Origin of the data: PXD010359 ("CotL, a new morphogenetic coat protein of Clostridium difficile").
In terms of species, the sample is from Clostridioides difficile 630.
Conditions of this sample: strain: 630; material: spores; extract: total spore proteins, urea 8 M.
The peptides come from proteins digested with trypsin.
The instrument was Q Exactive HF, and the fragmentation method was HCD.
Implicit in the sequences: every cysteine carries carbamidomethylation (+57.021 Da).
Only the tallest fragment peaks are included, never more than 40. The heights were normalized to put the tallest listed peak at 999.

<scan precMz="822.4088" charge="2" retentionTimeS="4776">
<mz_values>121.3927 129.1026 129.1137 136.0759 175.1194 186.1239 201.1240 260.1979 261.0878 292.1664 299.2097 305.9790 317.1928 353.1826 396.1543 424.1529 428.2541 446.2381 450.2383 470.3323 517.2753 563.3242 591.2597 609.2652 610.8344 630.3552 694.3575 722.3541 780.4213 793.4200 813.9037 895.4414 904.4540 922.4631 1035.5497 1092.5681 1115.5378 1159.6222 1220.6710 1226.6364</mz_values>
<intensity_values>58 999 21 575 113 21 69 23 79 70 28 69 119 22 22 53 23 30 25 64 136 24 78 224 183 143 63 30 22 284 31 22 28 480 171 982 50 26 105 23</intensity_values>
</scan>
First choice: YN(-17.03)YKGIEYLAEAAR [likely]
Explained peaks:
* 175.1194 = y1 +R
* 317.1928 = y3 +AA
* 446.2381 = y4 +E
* 517.2753 = y5 +A
* 630.3552 = y6 +L
* 793.4200 = y7 +Y
* 922.4631 = y8 +E
* 1035.5497 = y9 +I
* 1092.5681 = y10 +G
* 1220.6710 = y11 +K
* 610.8344 = y11++
* 261.0878 = b2 +YN(-17.03)
* 424.1529 = b3 +Y
* 609.2652 = b5 +KG
* 722.3541 = b6 +I
* 904.4540 = y8-H2O
* 591.2597 = b5-H2O
* 396.1543 = a3
* 694.3575 = a6
* 813.9037 = prec-NH3++
* 186.1239 = int KG
* 292.1664 = int YK
* 299.2097 = int KGI
* 428.2541 = int KGIE
* 129.1137 = imm R
* 136.0759 = imm Y